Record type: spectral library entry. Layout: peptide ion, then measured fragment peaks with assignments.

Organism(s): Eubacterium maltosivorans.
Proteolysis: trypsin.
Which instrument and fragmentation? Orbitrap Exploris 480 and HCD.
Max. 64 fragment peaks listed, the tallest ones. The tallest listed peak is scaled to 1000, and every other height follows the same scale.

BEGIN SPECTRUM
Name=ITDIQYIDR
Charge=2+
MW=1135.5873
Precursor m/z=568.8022
#mass	Abundance	annotation
129.102	1000
130.086	103
142.122	102
175.119	103	y1
183.149	133
187.145	301	a2
215.138	104	b2
230.150	148
310.171	96
312.155	97	b3-H2O
330.166	245	b3
340.186	173
359.194	148
403.228	164	y3
439.149	109
452.223	105
462.271	122
463.278	148
566.287	239	y4
661.387	111
672.380	145
672.891	238
677.330	106	y5-NH3
694.348	319	y5
728.414	148
749.447	116
750.463	131
807.437	333	y6
891.517	172
922.462	711	y7
1005.610	115
1023.505	623	y8
1041.326	119
END SPECTRUM
P(correct): 99%

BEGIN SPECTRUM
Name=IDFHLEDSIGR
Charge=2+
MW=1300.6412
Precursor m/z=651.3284
#mass	Abundance	annotation
103.348	239
109.549	276
110.071	432	imm(H)
111.237	263
113.689	267
129.103	325
136.340	245
137.200	281
229.118	286	b2
294.660	257
346.740	260
463.737	654	y8^2+
537.275	843	y9^2+
594.786	374	y10^2+
676.327	799	y6
789.406	1000	y7
926.461	459	y8
988.454	364
END SPECTRUM
P(correct): 99%

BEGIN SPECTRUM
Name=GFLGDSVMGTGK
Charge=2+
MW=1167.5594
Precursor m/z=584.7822
#mass	Abundance	annotation
109.478	157
111.849	170
120.081	289	imm(F)
129.102	214	y1-H2O
173.128	387
177.102	646	a2
196.930	162
201.124	316
204.133	188	y2
205.097	442	b2
264.194	159
280.123	160
284.127	162
362.205	202	y4
493.244	280	y5
544.607	177
666.425	450
679.354	285	y7
768.378	223
833.371	182	y9-H2O
851.386	1000	y9
964.477	212	y10
969.508	168
END SPECTRUM
P(correct): 90%

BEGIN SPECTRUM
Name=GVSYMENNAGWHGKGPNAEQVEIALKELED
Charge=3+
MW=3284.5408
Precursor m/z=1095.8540
#mass	Abundance	annotation
129.102	1000	a2
136.076	266	imm(Y)
138.060	117
145.556	117
157.097	363	b2
183.744	119
215.138	135	internal EI-CO
242.187	147	internal LK
243.135	142	internal EI
244.130	286	b3
245.076	252	y2-H2O
261.088	136	internal ME
389.181	247	b4-H2O
407.189	139	b4
633.309	379	y5
684.386	174
746.393	248	y6
817.431	216	y7
960.455	163
965.471	174
970.500	342	y18^2+
971.468	189
1008.482	225
1015.143	211
1039.038	273	y19^2+
1039.527	215
1044.156	411
1059.561	208	y9
1064.465	171	b20^2+
1064.953	172
1084.517	212
1089.887	144
1090.199	284	precursor-NH3^3+
1090.520	382
1091.163	202
1132.070	195	y20^2+
1160.550	201
1178.542	248	b22^2+
1196.098	222	y22^2+
1235.561	222
1253.129	255	y23^2+
1270.593	392	b24^2+
1271.058	284
1310.142	330	y24^2+
1327.606	213
1366.155	192	y25-NH3^2+
1374.675	333	y25^2+
1375.642	292
1441.197	270
1565.743	161
1948.711	152
END SPECTRUM
P(correct): 99%